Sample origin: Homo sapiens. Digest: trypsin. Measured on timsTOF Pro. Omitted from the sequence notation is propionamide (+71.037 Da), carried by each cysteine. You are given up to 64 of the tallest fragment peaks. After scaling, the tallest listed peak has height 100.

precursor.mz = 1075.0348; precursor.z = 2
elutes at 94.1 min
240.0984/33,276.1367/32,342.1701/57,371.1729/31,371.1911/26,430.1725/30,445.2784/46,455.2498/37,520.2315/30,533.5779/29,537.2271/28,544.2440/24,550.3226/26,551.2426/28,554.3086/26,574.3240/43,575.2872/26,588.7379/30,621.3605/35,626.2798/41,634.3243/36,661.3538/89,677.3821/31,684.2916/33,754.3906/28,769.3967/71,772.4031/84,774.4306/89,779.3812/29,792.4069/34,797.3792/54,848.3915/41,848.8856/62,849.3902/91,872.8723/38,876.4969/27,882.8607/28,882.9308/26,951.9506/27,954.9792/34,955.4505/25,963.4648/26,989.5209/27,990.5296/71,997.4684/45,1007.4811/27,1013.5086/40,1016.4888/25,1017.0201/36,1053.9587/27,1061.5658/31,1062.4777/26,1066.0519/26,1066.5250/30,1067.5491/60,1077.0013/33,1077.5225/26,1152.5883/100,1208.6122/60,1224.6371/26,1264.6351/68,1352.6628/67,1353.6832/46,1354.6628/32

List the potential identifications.
SASQYFLEAYNTISEQAVK - 99%

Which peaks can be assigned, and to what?
445.2784,y4
537.2271,b5
574.3240,y5
661.3538,y6
684.2916,b6
774.4306,y7
779.3812,b7-18
797.3792,b7
989.5209,y9
997.4684,b9
1066.5250,precursor-17^2+
1152.5883,y10
1352.6628,y12

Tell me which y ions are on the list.
y4, y5, y6, y7, y9, y10 and y12.

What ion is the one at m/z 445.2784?
Ion: y4. m/z: 445.2784. Corresponds to the last 4 residues (QAVK), charge 1+.